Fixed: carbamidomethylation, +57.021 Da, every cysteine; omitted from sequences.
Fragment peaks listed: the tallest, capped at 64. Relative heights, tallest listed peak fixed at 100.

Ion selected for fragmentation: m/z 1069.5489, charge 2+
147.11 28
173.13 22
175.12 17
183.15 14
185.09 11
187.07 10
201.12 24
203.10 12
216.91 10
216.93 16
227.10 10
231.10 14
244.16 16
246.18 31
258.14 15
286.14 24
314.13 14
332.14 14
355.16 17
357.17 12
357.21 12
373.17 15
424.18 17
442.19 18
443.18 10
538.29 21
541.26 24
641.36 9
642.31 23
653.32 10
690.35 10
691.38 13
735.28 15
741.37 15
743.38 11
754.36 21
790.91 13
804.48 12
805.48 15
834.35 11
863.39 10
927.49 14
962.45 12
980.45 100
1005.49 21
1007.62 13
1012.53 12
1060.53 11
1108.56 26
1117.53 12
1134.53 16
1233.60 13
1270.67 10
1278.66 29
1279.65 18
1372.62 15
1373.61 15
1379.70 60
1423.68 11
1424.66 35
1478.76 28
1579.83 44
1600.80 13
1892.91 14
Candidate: DGLSSVTVTGLKPETDYEVK
Reliability: 0.99
Molecular formula: C93H152N22O35
Monoisotopic mass: 2137.0790 Da
Precursor mass error: +2.0 ppm
Backbone bonds with an ion: 12 of 19
Protein match: Neural cell adhesion molecule 1b isoform X1 (ncam1b, A0A8M3B0V3)
Species: Danio rerio
Residues the ladder does not order: D1-L3, S5-V6, G10-L11, P13-E14, T15-D16, Y17-E18
Peak identities:
147.11 y1
173.13 internal LS-CO
201.12 internal LS
203.10 internal ET-CO
227.10 internal PE
231.10 internal ET
246.18 y2
258.14 a3
286.14 b3
355.16 b4-H2O
357.21 y3-H2O
373.17 b4
442.19 b5-H2O
443.18 internal PETD
538.29 y4
541.26 b6-H2O
642.31 b7-H2O
690.35 y12++
735.28 internal PETDYE
741.37 b8-H2O
754.36 y6
962.45 y8-H2O
980.45 y8
1012.53 b11-H2O
1060.53 p-H2O++
1108.56 y9
1278.66 y11
1379.70 y12
1478.76 y13
1579.83 y14
1600.80 b16
1892.91 b18

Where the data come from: The sample derives from Danio rerio. The peptides come from proteins digested with trypsin. Analysis was carried out on Q Exactive.